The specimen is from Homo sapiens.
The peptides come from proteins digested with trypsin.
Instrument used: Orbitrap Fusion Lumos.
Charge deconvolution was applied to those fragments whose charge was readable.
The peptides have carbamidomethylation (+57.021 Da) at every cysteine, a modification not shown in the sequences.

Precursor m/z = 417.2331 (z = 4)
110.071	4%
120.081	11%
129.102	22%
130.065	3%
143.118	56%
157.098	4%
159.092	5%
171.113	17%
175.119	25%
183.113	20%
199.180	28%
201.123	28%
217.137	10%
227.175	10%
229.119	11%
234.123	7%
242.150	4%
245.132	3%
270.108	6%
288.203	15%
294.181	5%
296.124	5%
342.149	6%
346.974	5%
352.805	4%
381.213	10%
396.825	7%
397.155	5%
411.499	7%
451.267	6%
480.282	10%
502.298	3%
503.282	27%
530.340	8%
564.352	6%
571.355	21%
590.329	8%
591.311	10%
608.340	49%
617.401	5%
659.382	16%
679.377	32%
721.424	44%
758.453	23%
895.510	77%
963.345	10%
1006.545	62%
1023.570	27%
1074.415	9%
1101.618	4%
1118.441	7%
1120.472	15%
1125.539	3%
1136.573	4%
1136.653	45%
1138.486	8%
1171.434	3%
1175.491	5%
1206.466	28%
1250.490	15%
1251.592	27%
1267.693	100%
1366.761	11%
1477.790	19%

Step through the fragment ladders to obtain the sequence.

The precursor m/z of 417.2331 at charge 4+ translates to a neutral mass of 1664.903 Da.

For the y series, read from the C-terminus and start from water plus a proton (19.018):
y1 175.119: +156.101 = R
y(n) 530.340: +355.221 = unidentified residues
y(n) 659.382: +129.042 = E
y(n) 758.453: +99.071 = V
y(n) 895.510: +137.057 = H
y(n) 1023.570: +128.060 = Q
y(n) 1136.653: +113.083 = L/I
y(n) 1267.693: +131.040 = M
y(n) 1366.761: +99.068 = V
From the last y ion up to MH+: 299.15 = a gap that fits L/I + W (order open)

Here is the b series, read from the N-terminus and starting from a proton (1.007):
b2 171.113: +170.106 = a gap that fits A + V, or G + L/I (order open)
b(n) 1136.573: +965.460 = unidentified residues

b 171.113 plus y 1366.761 differs from the neutral mass plus two protons by 129.04 = E

What the steps support is <gap 170.106>EVMLQHVE<gap 355.221>R; they leave the rest open. Read L as L or I.

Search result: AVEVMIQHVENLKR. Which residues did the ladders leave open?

- AV: calculated 170.106, observed 170.106
- NLK: calculated 355.222, observed 355.221
Peptide mass: 1664.903 Da (calculated).

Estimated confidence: near certain, 98%
Marked peaks: y1 175.119, y4 530.340, y5 659.382, y6 758.453, y7 895.510, y8 1023.570, y9 1136.653, y10 1267.693, y11 1366.761, b2 171.113, b10 1136.573, y8-NH3 1006.545, y8-H2O++ 503.282, y12-H2O 1477.790, b4-H2O 381.213, a2 143.118, int VE-CO 201.123, int MI-CO 217.137, int VE 229.119, int IQ 242.150, int MI 245.132, imm. H 110.071